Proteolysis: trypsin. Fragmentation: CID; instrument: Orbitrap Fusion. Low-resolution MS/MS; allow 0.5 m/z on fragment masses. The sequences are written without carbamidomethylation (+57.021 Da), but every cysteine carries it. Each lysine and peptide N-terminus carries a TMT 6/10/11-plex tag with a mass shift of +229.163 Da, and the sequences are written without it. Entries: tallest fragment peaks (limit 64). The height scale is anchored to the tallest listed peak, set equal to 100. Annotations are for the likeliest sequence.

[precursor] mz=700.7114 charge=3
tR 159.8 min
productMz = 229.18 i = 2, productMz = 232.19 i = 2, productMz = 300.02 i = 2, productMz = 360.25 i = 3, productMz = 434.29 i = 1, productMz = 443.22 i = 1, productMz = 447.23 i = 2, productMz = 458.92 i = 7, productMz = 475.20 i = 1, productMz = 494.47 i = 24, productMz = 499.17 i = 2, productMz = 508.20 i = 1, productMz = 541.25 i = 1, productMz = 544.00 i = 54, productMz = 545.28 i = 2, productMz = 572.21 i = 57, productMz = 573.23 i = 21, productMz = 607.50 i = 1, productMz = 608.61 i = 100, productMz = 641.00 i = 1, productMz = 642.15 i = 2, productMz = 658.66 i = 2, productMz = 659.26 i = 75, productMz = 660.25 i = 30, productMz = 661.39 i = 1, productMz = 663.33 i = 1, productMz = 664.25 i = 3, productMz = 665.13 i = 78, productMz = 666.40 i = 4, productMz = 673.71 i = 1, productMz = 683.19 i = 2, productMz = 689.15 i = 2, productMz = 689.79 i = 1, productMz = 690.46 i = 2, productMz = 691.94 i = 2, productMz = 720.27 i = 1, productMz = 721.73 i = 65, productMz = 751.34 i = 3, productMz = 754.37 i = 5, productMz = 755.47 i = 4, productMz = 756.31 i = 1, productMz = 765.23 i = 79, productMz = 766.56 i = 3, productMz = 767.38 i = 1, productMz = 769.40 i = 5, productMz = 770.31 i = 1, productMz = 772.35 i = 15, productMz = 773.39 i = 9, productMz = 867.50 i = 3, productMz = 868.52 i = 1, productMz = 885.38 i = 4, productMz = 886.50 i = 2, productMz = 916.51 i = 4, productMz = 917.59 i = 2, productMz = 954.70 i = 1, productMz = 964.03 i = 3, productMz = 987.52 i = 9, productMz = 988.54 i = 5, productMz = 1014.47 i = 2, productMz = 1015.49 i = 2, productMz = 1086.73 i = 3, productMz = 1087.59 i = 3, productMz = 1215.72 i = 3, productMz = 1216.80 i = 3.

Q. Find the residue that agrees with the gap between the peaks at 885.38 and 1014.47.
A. The gap comes to 129.09. The residue that fits is glutamate (E), residue mass 129.04.

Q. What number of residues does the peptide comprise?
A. 17 residues.

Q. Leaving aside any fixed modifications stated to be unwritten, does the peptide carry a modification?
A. Modifications to report: none.

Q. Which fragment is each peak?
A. 360.25 (y3 +QGR), 572.21 (y5 +PD), 659.26 (y6 +S), 772.35 (y7 +L), 885.38 (y8 +L), 1014.47 (y9 +E), 666.40 (y12^2 +FAV), 769.40 (b5), 916.51 (b6 +F), 987.52 (b7 +A), 494.47 (b7^2), 544.00 (b8^2 +V), 1215.72 (b9 +E), 608.61 (b9^2), 665.13 (b10^2 +L), 721.73 (b11^2 +L), 765.23 (b12^2 +S), 754.37 (y7-18), 867.50 (y8-18), 751.34 (b5-18), 573.23 (y5 13C), 660.25 (y6 13C), 770.31 (b5 13C), 773.39 (y7 13C), 868.52 (y8-18 13C), 886.50 (y8 13C), 917.59 (b6 13C), 988.54 (b7 13C), 1216.80 (b9 13C)

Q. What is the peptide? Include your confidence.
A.
1) PVDVEFAVELLSPDQGR: 0.99

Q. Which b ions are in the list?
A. b5, b6, b7, b8, b9, b10, b11 and b12.

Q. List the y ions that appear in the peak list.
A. y3, y5, y6, y7, y8, y9 and y12.

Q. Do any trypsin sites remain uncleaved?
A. Zero missed sites.